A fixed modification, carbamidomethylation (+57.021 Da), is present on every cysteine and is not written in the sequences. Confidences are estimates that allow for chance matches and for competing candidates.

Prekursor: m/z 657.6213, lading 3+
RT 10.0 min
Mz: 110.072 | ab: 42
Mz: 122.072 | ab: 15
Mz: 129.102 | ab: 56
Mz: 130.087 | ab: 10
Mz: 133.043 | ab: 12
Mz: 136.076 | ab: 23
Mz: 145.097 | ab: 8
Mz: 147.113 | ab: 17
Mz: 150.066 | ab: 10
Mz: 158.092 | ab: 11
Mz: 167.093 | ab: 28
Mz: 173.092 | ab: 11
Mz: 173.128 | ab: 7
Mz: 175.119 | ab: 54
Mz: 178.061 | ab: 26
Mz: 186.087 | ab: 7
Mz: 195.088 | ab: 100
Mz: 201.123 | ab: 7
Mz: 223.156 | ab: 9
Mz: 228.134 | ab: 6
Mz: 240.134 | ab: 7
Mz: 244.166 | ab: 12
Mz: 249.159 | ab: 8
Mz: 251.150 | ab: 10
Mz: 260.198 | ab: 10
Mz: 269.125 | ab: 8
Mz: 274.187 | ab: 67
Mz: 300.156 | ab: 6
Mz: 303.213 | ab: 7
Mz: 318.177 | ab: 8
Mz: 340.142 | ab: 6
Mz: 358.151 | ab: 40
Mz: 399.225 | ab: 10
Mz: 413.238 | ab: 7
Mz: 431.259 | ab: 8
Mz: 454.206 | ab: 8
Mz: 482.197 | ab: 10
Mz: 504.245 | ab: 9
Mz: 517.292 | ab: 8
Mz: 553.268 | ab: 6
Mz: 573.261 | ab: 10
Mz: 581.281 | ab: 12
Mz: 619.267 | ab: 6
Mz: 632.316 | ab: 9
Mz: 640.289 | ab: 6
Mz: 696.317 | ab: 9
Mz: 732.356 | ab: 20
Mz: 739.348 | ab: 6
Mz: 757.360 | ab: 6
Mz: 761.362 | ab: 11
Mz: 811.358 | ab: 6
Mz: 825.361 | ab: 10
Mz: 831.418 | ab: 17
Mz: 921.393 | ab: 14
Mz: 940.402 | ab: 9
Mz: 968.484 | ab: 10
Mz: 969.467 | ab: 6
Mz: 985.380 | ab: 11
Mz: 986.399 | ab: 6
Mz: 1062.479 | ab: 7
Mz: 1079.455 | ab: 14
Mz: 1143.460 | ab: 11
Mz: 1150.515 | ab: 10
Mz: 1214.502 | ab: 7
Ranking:
#1 GHYLNATAGTCEDM(ox)MKR: moderate
#2 GHYLNATAGTCEDMM(ox)KR: very weak
Positional isomers that this scan does not fully resolve.
Protein: Ribulose bisphosphate carboxylase large chain (rbcL, A0A0G2QXK2) | Residues: 237-253 | Measured neutral mass: 1969.842 Da
What each peak is (best match):
ion	m/z
b2	195.09
y1	175.12
imm(H)	110.07
b3	358.15
a2	167.09
imm(Y)	136.08
y7-CH4SO	921.39
y9-CH4SO	1079.46
imm(C(cam))	133.04
y1-NH3	158.09
y9	1143.46
y6-CH4SO	761.36
int AT	173.09
y7	985.38
y6	825.36
y5-CH4SO	632.32
y5	696.32
int AT-CO	145.10
y4-CH4SO	517.29
y10	1214.50
int NA	186.09
y2	303.21
b7-H2O	739.35
b3-H2O	340.14
b7	757.36
int LN	228.13

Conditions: The sample was digested using trypsin. Note that the instrument was Q Exactive.